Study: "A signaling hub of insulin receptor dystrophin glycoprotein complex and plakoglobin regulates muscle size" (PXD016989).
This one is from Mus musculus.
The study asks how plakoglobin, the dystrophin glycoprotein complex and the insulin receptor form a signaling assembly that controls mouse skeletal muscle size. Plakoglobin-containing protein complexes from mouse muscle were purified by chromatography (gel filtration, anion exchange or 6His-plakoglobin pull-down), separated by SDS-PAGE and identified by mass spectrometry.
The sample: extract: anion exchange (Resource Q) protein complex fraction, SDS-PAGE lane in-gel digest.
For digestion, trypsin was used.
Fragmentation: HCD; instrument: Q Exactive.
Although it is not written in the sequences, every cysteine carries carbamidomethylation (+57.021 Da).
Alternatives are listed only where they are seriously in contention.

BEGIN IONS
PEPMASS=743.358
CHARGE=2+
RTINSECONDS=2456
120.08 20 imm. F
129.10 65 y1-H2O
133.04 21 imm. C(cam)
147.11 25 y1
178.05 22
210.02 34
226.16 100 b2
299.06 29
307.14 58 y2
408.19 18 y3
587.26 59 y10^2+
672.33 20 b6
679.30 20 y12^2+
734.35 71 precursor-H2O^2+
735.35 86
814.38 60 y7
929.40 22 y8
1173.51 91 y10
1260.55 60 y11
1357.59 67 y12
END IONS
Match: KPSPFDSGVYTCK
P(correct): 0.99
Modifications: only the fixed ones
Molecular formula: C66H100N16O21S
Calculated monoisotopic mass: 1484.6970 Da
Matched intensity: 82%
Taxon: Mus musculus
Precursor neutral mass: 1484.701 Da
Residues whose order the peaks leave open: P4-F5, S7-Y10